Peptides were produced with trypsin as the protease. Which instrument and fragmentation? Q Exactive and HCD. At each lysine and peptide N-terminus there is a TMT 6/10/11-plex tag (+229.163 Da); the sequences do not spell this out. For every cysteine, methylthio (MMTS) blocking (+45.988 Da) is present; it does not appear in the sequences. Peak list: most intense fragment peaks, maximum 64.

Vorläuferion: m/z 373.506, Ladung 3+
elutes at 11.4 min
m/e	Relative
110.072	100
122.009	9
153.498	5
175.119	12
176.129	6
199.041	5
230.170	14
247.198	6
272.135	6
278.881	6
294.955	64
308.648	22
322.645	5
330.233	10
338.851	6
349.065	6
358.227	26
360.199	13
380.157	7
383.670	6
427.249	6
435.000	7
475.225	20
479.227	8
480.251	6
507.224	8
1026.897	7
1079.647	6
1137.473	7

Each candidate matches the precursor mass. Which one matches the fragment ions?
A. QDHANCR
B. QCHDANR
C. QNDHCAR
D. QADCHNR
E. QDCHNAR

Candidate B.

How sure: firm
Annotated peaks: imm(H) (110.072) | y1 (175.119) | whole tag (230.170) | y2-NH3 (272.135) | b3^2+ (322.645) | a1 (330.233) | b1 (358.227) | y3 (360.199) | b4^2+ (380.157) | y4 (475.225) | a2 (479.227) | b2 (507.224)